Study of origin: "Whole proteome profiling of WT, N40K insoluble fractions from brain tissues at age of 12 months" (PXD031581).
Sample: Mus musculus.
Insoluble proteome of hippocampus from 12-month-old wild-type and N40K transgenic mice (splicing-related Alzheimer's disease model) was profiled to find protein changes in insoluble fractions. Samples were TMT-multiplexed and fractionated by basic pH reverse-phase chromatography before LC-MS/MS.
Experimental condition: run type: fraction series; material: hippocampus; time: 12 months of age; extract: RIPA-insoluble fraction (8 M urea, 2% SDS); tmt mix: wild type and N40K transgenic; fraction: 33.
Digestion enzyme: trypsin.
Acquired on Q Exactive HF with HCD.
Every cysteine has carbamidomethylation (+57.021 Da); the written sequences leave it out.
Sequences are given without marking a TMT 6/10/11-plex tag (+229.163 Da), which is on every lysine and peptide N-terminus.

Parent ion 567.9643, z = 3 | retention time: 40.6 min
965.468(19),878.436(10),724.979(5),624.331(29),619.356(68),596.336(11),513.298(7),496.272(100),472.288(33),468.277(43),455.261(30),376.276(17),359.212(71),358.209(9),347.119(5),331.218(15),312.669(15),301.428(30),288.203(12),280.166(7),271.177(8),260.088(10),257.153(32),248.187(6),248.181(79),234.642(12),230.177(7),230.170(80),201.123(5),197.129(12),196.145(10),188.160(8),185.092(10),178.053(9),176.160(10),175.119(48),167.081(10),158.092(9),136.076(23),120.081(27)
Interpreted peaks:
175.12: y1
288.20: y2
472.29: y4
619.36: y5
878.44: y8
965.47: y9
359.21: b1
496.27: b2
624.33: b3
312.67: b3(2+)
158.09: y1-NH3
271.18: y2-NH3
358.21: y3-NH3
455.26: y4-NH3
331.22: a1
468.28: a2
596.34: a3
167.08: internal PS-H2O
185.09: internal PS
201.12: internal IS
260.09: internal SGD
347.12: internal SSGD
120.08: F immonium
230.17: whole tag
Assignment: EHQISSGDFPSLR
Est. probability: 0.99
Modified residues: only the fixed ones; Theoretical neutral mass: 1700.8685 Da; Share of listed intensity explained: 71%; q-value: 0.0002; Species: Mus musculus; Measured neutral mass: 1700.871 Da